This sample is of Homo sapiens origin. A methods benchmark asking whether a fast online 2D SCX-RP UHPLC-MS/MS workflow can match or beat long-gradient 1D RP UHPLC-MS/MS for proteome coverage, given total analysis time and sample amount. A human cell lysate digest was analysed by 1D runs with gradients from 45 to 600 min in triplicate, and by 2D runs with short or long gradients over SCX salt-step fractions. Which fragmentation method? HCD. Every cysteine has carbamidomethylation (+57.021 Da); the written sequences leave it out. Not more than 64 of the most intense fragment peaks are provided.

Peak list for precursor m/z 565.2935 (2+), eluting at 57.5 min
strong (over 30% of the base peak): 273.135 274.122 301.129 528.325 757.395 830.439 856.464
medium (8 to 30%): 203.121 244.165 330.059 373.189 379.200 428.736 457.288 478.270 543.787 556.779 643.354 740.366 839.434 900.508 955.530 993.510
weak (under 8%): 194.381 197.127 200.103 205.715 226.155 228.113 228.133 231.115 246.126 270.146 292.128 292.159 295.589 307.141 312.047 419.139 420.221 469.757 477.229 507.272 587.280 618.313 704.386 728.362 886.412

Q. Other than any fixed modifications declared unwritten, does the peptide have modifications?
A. Yes. Present: carbamylation on the N-terminus.

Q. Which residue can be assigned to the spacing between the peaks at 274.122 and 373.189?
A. The gap equals 99.067 and corresponds to valine (V), which has a residue mass of 99.068.

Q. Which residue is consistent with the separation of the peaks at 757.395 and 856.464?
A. For a gap of 99.069, the match is valine (V), with residue mass 99.068.

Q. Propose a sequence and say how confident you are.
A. (+43.01)-MVVNDAGRPK, almost certain

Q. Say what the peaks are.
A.
226.155	y2-H2O
244.165	y2
246.126	a2
274.122	b2
373.189	b3
379.200	y7(2+)
420.221	y8-NH3(2+)
428.736	y8(2+)
457.288	y4
469.757	y9-NH3(2+)
478.270	y9(2+)
528.325	y5
556.779	precursor-NH3(2+)
643.354	y6
740.366	y7-NH3
757.395	y7
839.434	y8-NH3
856.464	y8
886.412	b8
955.530	y9

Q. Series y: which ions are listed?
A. y2, y4, y5, y6, y7, y8 and y9.

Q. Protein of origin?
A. Heat shock cognate 71 kDa protein (HSPA8, P11142), residues 93 to 102.

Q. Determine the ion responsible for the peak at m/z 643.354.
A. The peak at m/z 643.354 comes from y6, that is, the last 6 residues (DAGRPK), charge 1+.

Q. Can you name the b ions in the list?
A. b2, b3 and b8.